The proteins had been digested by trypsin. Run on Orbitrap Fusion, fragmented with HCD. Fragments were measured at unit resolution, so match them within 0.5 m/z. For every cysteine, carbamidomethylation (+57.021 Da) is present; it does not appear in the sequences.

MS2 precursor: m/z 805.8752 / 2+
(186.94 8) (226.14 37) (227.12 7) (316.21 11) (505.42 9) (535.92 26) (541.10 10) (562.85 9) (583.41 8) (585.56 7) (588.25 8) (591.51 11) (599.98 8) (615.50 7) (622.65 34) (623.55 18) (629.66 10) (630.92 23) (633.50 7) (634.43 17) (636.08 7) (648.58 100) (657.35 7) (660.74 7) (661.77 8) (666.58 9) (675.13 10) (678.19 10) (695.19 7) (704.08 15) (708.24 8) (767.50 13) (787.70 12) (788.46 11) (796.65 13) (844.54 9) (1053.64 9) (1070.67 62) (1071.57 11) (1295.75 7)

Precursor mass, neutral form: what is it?
The calculation (m/z − 1.00728) × 2 returns 1609.736 Da.

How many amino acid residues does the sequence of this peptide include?
Residue count: 14.

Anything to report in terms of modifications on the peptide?
No, there is none to report.

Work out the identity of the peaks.
y11^2 (648.58); y9 (1070.67); y9^2 (535.92); y12-18^2 (704.08); b7 (767.50); y9+i (1071.57); b3 (316.21); y4 (505.42); y9-17 (1053.64); y7 (844.54); y10^2 (599.98); y11 (1295.75); y5-18 (615.50); y5 (633.50)

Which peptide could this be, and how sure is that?
#1 GEEPQPEPNQDSKR (very strong, 99%)